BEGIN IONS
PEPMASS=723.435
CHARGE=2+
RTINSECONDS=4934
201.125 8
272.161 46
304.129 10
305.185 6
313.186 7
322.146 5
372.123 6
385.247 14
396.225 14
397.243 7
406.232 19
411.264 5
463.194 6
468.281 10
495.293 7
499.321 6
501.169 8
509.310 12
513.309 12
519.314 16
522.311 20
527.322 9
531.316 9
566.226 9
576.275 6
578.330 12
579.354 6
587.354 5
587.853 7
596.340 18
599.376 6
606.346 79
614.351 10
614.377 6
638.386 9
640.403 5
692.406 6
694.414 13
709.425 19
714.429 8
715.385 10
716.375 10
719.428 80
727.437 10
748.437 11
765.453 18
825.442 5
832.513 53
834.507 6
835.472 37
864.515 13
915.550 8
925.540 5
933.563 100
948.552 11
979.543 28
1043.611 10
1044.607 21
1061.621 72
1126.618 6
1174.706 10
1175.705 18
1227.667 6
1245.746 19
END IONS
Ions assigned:
201.125  b2
272.161  b3
305.185  y3
313.186  internal ALQ
385.247  b4
406.232  y4
495.293  b5-H2O
513.309  b5
519.314  y5
522.311  y10-H2O++
531.316  y10++
587.853  y11++
596.340  b6-H2O
606.346  y6
614.351  b6
614.377  y12-H2O++
709.425  b7-H2O
714.429  prec-H2O++
719.428  y7
727.437  b7
832.513  y8
915.550  y9-H2O
933.563  y9
1043.611  y10-H2O
1044.607  y10-NH3
1061.621  y10
1174.706  y11
1245.746  y12
Suggested sequence: SLALQTLISLTASK, probability 50%; alternatively SLALQTLLSITASK, probability 50%
Observed mass: 1444.855 Da
Probably mixed in: GYTFDVAFTSVLK [z=2] - y6 694.414, y7 765.453, y8 864.515, y9 979.543, y10 1126.618, y11 1227.667

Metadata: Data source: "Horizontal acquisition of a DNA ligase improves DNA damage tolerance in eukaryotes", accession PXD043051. Taxonomy: Adineta vaga. Experimental condition: material: whole animal soluble protein extract. Protease for the digest: trypsin. Analysis was carried out on timsTOF Pro.